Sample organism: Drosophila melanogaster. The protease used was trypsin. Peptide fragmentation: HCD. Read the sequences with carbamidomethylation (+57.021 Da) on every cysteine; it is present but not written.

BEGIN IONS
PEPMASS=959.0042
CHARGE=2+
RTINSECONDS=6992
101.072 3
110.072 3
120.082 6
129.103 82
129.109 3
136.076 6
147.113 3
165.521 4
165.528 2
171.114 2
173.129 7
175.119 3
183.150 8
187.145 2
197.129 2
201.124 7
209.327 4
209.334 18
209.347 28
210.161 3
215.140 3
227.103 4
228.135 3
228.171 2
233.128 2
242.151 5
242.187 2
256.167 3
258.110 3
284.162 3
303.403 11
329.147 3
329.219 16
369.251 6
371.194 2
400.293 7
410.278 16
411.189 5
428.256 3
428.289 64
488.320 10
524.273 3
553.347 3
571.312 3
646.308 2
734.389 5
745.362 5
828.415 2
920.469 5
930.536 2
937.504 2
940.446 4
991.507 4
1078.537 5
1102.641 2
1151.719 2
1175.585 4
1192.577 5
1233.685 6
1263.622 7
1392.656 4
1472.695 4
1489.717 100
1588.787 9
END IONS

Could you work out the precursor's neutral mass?
1915.994 Da, found by subtracting 1.00728 from the m/z and multiplying the difference by 2.

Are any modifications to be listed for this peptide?
Negative.

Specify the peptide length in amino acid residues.
17 residues long.

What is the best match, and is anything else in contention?
SLKVPEANSAWMDTVIR
Confidence: 0.99
Competing matches: none

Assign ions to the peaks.
a2	173.129
y1	175.119
int VP	197.129
b2	201.124
int PE	227.103
int KV	228.171
int LK	242.187
b3	329.219
a4	400.293
b4-H2O	410.278
b4	428.289
y4	488.320
y6	734.389
y13++	745.362
y7	920.469
y8	991.507
y9	1078.537
y10	1192.577
y11	1263.622
y12	1392.656
y13-NH3	1472.695
y13	1489.717
y14	1588.787

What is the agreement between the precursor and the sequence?
Expected m/z 958.9986; deviation +5.9 ppm.